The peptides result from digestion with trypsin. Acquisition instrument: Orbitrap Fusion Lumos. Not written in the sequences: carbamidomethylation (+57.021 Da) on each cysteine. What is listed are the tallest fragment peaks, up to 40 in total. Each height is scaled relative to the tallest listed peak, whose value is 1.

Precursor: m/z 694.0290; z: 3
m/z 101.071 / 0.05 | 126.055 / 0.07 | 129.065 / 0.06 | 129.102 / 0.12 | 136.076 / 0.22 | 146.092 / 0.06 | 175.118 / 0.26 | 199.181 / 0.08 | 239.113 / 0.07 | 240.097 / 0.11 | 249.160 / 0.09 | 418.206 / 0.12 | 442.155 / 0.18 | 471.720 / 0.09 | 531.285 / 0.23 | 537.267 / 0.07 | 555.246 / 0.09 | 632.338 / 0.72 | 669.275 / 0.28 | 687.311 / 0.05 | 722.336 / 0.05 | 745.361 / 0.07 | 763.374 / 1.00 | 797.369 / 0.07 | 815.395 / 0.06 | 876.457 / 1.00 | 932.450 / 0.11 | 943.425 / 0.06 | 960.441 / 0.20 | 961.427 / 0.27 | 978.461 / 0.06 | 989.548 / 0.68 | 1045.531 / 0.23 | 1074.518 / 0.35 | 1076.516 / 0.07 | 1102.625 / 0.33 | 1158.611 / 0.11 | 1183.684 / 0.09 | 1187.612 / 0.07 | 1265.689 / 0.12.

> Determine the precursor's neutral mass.
(m/z − 1.00728) × 3 = 2079.065 Da.

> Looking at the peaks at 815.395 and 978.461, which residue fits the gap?
It works out to 163.066, which fits tyrosine (Y) (residue mass 163.063).

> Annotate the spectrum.
  175.12 y1+
  418.21 y3+
  531.29 y4+
  632.34 y5+
  763.37 y6+
  876.46 y7+
  989.55 y8+
  1102.63 y9+
  1265.69 y10+
  815.40 b7+
  978.46 b8+
  745.36 y6-H2O+
  239.11 b2-H2O+
  240.10 b2-NH3+
  442.16 b4-NH3+
  555.25 b5-NH3+
  669.28 b6-H2O+
  797.37 b7-H2O+
  960.44 b8-H2O+
  961.43 b8-NH3+
  1074.52 b9-NH3+
  537.27 b9-H2O++
  1187.61 b10-NH3+
  101.07 a1+
  136.08 Y immonium

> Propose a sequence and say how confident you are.
QQSDLDKYIILMTLQDR
Probability: 99%